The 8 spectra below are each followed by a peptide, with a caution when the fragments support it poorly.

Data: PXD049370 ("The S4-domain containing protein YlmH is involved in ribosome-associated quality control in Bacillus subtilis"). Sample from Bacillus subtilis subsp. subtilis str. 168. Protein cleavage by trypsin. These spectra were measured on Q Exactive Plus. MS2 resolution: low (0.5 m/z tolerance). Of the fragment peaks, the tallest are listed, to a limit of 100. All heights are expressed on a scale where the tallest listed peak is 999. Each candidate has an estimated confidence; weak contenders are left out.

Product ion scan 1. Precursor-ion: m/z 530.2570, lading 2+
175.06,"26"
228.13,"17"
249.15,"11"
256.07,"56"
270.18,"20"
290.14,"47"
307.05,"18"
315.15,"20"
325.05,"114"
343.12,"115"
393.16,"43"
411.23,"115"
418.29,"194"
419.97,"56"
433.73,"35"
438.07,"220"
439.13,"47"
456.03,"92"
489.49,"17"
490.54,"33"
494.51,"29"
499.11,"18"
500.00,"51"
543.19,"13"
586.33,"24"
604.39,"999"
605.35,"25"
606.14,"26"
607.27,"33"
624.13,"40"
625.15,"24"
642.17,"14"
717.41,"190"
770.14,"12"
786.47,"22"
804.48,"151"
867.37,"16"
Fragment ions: {"y1": 175.06, "y2": 290.14, "y3": 418.29, "y5": 604.39, "y6": 717.41, "y7": 804.48, "b2": 256.07, "b3": 343.12, "b4": 456.03, "y5-H2O": 586.33, "y7-H2O": 786.47, "b3-H2O": 325.05, "b4-H2O": 438.07, "b8-H2O": 867.37, "a2": 228.13, "a3": 315.15, "y5+i": 605.35}
Proposed sequence: (+26.02)-DNSISVQDR, 85%
Backbone bonds with an ion: 6 of 8; Protein match: DNA topoisomerase 4 subunit B (parE, Q59192); Position in protein: 69-77; Taxon: Bacillus subtilis; Residues the ladder does not order: D1-N2, S5-V6

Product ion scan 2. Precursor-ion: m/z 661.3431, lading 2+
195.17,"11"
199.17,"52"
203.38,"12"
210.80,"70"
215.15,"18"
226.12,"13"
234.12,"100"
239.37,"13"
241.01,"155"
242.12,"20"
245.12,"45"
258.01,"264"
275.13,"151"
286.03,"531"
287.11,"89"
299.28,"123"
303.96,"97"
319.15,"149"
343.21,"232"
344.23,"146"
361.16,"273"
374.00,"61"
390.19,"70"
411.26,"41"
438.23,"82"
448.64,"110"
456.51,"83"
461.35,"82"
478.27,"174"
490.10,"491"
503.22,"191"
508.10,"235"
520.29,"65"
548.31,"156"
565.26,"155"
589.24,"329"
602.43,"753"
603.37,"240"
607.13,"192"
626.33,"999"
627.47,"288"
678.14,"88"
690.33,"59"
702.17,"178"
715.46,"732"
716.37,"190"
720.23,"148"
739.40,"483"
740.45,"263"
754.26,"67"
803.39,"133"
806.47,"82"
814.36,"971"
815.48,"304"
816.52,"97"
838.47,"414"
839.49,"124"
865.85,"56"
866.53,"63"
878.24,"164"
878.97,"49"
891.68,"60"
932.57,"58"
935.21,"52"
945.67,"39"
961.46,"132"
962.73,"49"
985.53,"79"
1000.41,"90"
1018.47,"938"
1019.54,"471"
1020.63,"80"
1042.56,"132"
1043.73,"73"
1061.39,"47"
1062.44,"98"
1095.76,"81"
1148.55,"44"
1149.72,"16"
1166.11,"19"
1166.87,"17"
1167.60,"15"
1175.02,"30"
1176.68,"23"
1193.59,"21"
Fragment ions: {"y2": 275.13, "y3": 390.19, "y5": 602.43, "y6": 715.46, "y7": 814.36, "y8": 961.46, "y9": 1018.47, "b2": 303.96, "b3": 361.16, "b4": 508.10, "b5": 607.13, "b6": 720.23, "b8": 932.57, "y2-NH3": 258.01, "y9-H2O": 1000.41, "y10-NH3": 1148.55, "b2-H2O": 286.03, "b3-H2O": 343.21, "b4-H2O": 490.10, "b5-H2O": 589.24, "b6-H2O": 702.17, "y5+i": 603.37, "y6+i": 716.37, "y7+i": 815.48, "y9+i": 1019.54, "y10-NH3+i": 1149.72}
Proposed sequence: (+42.01)-NFGFVIPDDKK, 80%

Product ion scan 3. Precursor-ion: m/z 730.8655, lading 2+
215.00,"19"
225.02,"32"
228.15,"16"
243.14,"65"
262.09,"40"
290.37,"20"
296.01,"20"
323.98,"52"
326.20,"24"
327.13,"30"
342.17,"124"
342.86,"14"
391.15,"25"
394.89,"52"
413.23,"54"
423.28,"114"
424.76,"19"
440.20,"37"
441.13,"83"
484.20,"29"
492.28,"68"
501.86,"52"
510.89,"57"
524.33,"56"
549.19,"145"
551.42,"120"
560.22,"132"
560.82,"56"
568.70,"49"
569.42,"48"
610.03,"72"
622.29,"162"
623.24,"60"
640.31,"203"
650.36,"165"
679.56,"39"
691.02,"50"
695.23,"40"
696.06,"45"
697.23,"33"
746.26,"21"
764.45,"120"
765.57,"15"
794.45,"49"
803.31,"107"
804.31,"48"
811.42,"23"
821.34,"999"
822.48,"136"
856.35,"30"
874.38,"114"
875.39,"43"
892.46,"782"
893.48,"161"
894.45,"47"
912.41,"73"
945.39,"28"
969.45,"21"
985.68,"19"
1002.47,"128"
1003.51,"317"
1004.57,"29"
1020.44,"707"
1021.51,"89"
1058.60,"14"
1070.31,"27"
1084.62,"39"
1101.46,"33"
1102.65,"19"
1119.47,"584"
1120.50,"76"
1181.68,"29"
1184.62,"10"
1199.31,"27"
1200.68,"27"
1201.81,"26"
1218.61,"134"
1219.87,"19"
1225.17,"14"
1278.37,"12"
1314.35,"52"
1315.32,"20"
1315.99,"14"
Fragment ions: {"y2": 262.09, "y3": 391.15, "y4": 492.28, "y5": 549.19, "y6": 650.36, "y7": 764.45, "y8": 821.34, "y9": 892.46, "y10": 1020.44, "y10^2": 510.89, "y11": 1119.47, "y11^2": 560.22, "y12": 1218.61, "b2": 243.14, "b3": 342.17, "b4": 441.13, "b5": 569.42, "b6": 640.31, "b8": 811.42, "b9": 912.41, "b10": 969.45, "y7-H2O": 746.26, "y8-H2O": 803.31, "y9-H2O": 874.38, "y10-H2O": 1002.47, "y10-NH3": 1003.51, "y11-H2O": 1101.46, "b2-H2O": 225.02, "b4-H2O": 423.28, "b6-H2O": 622.29, "b8-NH3": 794.45, "b12-H2O": 1181.68, "a4": 413.23, "y11-H2O^2 or b5-H2O": 551.42, "y7+i": 765.57, "y8+i": 822.48, "y9+i": 893.48, "y10-NH3+i": 1004.57, "y10+i": 1021.51, "y11-H2O+i": 1102.65, "y11+i": 1120.50}
Proposed sequence: ELVVQAGNTGTQ(+0.98)DK, 99%
Molecular formula: C60H101N17O25; Backbone bonds with an ion: 11 of 13; Protein match: Flagellin (hag, P02968); Position in protein: 92-105; Taxon: Bacillus subtilis; Residues the ladder does not order: E1-L2, D13-K14

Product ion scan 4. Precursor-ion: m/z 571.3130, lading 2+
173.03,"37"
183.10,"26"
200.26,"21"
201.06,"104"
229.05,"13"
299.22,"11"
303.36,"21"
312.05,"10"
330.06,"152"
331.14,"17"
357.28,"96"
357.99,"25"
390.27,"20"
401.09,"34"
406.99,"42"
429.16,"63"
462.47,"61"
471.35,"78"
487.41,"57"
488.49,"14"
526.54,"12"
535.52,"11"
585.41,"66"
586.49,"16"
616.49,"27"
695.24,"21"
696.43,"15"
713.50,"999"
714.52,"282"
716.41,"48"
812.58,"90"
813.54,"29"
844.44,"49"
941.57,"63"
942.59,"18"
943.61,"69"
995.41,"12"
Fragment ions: {"y2": 303.36, "y4": 487.41, "y5": 616.49, "y6": 713.50, "y6^2": 357.28, "y7": 812.58, "y7^2": 406.99, "y8": 941.57, "y8^2": 471.35, "b2": 201.06, "b3": 330.06, "b4": 429.16, "y8-H2O^2": 462.47, "b2-H2O": 183.10, "a2": 173.03, "y4+i": 488.49, "y6+i": 714.52, "y7+i": 813.54, "y8+i": 942.59}
Proposed sequence: AQ(+0.98)EVPEAIRK, 95%
Molecular formula: C49H84N14O17; Backbone bonds with an ion: 6 of 9; Protein match: Small ribosomal subunit protein uS5 (rpsE, P21467); Position in protein: 53-62; Taxon: Bacillus subtilis; Residues the ladder does not order: A1-Q2, A7-I8, R9-K10

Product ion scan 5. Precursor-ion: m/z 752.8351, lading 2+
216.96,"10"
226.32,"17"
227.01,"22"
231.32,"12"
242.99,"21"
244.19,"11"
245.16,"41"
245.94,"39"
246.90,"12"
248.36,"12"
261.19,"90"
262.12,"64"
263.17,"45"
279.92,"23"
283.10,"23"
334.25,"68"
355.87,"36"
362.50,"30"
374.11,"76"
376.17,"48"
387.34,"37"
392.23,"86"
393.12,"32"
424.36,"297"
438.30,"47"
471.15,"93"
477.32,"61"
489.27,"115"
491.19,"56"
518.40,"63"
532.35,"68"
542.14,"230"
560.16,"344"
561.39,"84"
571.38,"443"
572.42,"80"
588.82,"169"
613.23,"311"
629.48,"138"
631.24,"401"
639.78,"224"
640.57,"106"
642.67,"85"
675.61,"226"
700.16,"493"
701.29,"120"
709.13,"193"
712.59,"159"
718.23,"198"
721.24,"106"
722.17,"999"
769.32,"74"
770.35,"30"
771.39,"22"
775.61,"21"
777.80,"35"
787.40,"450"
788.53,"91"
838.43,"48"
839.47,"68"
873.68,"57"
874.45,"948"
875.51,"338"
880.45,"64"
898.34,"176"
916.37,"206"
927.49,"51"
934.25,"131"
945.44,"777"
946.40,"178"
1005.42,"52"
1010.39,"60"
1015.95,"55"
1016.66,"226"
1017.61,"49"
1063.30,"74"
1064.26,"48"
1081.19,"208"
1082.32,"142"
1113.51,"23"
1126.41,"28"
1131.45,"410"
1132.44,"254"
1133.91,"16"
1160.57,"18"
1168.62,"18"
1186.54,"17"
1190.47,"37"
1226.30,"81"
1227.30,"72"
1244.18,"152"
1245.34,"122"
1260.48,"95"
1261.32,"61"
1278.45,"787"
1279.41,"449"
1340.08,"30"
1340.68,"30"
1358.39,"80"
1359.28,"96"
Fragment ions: {"y2": 261.19, "y3": 424.36, "y4": 571.38, "y5": 700.16, "y6": 787.40, "y7": 874.45, "y8": 945.44, "y9": 1016.66, "y10": 1131.45, "y11": 1278.45, "y11^2": 639.78, "y12^2": 675.61, "b2": 227.01, "b3": 374.11, "b4": 489.27, "b5": 560.16, "b6": 631.24, "b7": 718.23, "b9": 934.25, "b10": 1081.19, "b12": 1358.39, "y6-H2O": 769.32, "y8-H2O": 927.49, "y10-H2O": 1113.51, "y11-H2O": 1260.48, "b4-H2O": 471.15, "b5-H2O": 542.14, "b6-H2O": 613.23, "b9-H2O": 916.37, "b10-H2O": 1063.30, "a5": 532.35, "y4+i": 572.42, "y5+i": 701.29, "y6+i": 788.53, "y7+i": 875.51, "y8+i": 946.40, "y9+i": 1017.61, "b10-H2O+i": 1064.26, "b10+i": 1082.32, "y10+i": 1132.44, "y11-H2O+i": 1261.32, "y11+i": 1279.41}
Proposed sequence: (+42.01)-LAM(+15.99)DAASSEFYNK, 75%

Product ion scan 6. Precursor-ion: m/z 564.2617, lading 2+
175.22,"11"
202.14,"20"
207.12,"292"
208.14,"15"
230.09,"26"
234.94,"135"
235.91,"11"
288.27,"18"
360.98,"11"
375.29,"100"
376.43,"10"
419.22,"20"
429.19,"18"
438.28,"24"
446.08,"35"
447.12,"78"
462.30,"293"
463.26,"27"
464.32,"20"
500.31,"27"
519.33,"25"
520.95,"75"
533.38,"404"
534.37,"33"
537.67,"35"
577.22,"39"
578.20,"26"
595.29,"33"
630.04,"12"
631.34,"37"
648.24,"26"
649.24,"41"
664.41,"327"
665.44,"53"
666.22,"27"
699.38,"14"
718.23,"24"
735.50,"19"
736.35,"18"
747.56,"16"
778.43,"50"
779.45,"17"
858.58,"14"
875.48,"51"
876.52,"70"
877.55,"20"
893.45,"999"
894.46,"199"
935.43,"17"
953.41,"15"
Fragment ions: {"y2": 288.27, "y3": 375.29, "y4": 462.30, "y5": 533.38, "y6": 664.41, "y7": 778.43, "y8": 893.45, "y9^2": 520.95, "b2": 234.94, "b5": 595.29, "b9": 953.41, "y8-H2O": 875.48, "y8-NH3": 876.52, "y8-H2O^2": 438.28, "b4-H2O": 446.08, "b4-NH3": 447.12, "b5-H2O": 577.22, "b6-H2O": 648.24, "b6-NH3": 649.24, "b9-H2O": 935.43, "a2": 207.12, "y3+i": 376.43, "y4+i": 463.26, "y5+i": 534.37, "y6+i": 665.44, "y7+i": 779.45, "y8-NH3+i": 877.55, "y8+i": 894.46}
Proposed sequence: SFN(+0.98)NMASSLR, 80%; alternatively SFNN(+0.98)MASSLR, 15%
The site of the modification is ambiguous.
Protein match: Methyl-accepting chemotaxis protein McpA (mcpA, P39214); Position in protein: 342-351; Taxon: Bacillus subtilis

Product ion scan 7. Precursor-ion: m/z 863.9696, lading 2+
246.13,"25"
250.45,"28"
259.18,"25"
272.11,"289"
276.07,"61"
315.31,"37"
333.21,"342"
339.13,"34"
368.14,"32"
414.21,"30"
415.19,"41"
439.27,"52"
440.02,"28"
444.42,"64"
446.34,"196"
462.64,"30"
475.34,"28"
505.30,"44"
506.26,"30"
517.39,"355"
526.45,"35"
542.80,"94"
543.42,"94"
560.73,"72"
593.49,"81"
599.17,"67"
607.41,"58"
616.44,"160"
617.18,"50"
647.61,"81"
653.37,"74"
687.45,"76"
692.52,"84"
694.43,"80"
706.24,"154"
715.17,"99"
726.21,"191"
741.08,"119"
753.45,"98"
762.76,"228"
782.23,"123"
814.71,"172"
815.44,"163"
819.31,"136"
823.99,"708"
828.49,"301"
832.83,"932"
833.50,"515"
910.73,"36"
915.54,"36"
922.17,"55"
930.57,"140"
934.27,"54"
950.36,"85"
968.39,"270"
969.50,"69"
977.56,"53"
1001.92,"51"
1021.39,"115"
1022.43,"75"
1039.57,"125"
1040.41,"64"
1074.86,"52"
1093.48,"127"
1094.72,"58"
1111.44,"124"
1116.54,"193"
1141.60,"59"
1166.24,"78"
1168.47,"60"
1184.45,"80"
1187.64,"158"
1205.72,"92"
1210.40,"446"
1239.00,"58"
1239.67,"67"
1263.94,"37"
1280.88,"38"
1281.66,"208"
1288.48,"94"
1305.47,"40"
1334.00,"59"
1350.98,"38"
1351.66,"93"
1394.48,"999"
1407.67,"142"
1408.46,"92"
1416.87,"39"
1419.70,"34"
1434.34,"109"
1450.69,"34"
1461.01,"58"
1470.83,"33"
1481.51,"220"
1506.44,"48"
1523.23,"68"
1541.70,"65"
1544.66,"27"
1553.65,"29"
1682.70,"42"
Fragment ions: {"y2": 246.13, "y3": 333.21, "y4": 446.34, "y5": 517.39, "y6": 616.44, "y7": 687.45, "y9": 930.57, "y11": 1116.54, "y12": 1187.64, "y13": 1288.48, "y14^2": 694.43, "b4": 439.27, "b7": 726.21, "b11": 1111.44, "b12": 1210.40, "b13": 1281.66, "b14": 1394.48, "y3-H2O": 315.31, "b6-H2O": 593.49, "b11-H2O": 1093.48}
Proposed sequence: (+42.01)-ALIVTADANEAVALSAR, 85%
Molecular formula: C74H127N21O26; Backbone bonds with an ion: 12 of 16; Protein match: Large ribosomal subunit protein uL4 (rplD, P42921); Position in protein: 152-168; Taxon: Bacillus subtilis; Residues the ladder does not order: A1-I3, N9-E10, A16-R17

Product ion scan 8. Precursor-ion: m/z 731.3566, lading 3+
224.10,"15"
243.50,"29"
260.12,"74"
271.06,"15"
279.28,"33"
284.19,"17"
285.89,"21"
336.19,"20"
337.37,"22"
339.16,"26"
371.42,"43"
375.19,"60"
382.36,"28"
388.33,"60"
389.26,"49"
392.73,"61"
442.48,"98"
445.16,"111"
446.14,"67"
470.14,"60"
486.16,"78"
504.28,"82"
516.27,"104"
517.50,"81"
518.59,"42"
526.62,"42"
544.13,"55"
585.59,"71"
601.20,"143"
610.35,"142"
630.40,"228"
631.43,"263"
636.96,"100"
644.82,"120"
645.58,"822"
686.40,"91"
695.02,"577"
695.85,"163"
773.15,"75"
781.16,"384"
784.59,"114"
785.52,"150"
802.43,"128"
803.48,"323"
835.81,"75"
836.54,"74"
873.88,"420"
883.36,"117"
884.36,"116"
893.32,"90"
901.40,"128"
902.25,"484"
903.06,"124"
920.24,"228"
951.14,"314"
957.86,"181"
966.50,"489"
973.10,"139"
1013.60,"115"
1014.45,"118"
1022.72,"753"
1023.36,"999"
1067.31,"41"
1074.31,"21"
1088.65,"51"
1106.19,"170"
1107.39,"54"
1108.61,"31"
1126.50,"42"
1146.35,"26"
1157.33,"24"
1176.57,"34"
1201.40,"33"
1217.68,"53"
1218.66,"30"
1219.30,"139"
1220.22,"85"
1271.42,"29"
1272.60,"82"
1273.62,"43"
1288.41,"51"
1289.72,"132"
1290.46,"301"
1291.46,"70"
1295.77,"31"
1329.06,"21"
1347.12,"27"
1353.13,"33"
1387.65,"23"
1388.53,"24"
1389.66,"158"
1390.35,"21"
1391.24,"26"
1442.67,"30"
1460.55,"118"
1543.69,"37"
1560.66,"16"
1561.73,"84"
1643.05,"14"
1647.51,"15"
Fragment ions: {"y2": 260.12, "y6": 631.43, "y8": 803.48, "y13": 1272.60, "y13^2": 636.96, "b4": 375.19, "b5": 504.28, "b9": 920.24, "b11": 1106.19, "b12": 1219.30, "b12^2": 610.35, "b13": 1290.46, "b13^2": 645.58, "b14": 1389.66, "b14^2": 695.02, "b15": 1460.55, "b16": 1561.73, "b16^2": 781.16, "b18^2": 873.88, "b20^2": 966.50, "b21^2": 1023.36, "b5-H2O": 486.16, "b14-H2O^2": 686.40, "b19-H2O^2": 893.32, "b20-H2O^2": 957.86, "b21-H2O^2": 1014.45, "y9 or b19^2": 902.25, "b12+i": 1220.22, "y13+i": 1273.62, "b13+i": 1291.46}
Proposed sequence: SGETEDSTIADIAVATNAGQ(+0.98)IK, 80%; alternatively SGETEDSTIADIAVATN(+0.98)AGQIK, 10%
The site of the modification is ambiguous.
Protein match: Enolase (eno, P37869); Position in protein: 369-390; Taxon: Bacillus subtilis